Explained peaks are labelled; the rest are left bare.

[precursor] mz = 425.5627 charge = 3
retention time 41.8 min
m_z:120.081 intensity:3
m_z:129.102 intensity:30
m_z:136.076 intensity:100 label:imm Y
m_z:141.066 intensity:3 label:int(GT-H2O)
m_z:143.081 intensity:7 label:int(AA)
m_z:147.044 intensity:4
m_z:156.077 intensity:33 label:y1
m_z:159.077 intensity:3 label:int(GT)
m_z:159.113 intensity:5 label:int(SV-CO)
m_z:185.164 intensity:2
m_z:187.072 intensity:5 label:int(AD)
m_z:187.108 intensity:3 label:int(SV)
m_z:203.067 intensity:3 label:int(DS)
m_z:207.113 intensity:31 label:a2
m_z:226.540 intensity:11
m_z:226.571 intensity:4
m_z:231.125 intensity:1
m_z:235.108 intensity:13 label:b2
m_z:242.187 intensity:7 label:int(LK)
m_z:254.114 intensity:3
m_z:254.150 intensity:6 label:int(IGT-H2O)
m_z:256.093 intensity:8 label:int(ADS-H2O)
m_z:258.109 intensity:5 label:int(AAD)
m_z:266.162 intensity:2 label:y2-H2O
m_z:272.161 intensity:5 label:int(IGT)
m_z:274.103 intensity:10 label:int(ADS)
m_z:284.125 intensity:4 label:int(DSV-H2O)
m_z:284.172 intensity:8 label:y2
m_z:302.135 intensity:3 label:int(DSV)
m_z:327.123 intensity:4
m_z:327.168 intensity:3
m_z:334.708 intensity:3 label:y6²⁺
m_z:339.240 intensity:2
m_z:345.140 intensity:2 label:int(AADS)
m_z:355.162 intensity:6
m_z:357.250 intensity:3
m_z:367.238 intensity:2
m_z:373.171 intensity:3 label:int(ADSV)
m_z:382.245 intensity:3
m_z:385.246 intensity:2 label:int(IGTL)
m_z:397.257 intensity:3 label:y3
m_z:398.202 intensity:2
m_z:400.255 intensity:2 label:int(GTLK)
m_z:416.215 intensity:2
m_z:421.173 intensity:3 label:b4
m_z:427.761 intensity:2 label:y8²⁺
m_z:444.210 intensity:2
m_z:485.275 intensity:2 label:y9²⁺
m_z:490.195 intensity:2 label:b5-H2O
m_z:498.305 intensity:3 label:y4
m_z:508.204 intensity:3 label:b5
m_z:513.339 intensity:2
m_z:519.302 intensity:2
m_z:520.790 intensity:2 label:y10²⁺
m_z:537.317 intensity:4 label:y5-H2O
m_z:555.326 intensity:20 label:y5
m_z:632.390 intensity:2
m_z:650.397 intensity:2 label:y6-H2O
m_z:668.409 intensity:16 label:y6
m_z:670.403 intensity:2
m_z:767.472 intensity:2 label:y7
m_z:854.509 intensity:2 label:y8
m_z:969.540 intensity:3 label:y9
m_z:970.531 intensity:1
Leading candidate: YAADSVIGTLKH
Probability correct: 0.99
Modified residues: none; Precursor error: -0.3 ppm; Intensity explained: 78%; Source protein: fumarate reductase (NADH) (FOMPIDRAFT_1025451, S8FCR1); Residues: 570-581; Neutral mass: 1273.666 Da

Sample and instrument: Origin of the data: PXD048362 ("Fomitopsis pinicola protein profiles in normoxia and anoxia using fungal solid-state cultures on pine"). The specimen is from Fomitopsis pinicola. Proteolytic enzyme: trypsin. Spectrometer: Orbitrap Exploris 480.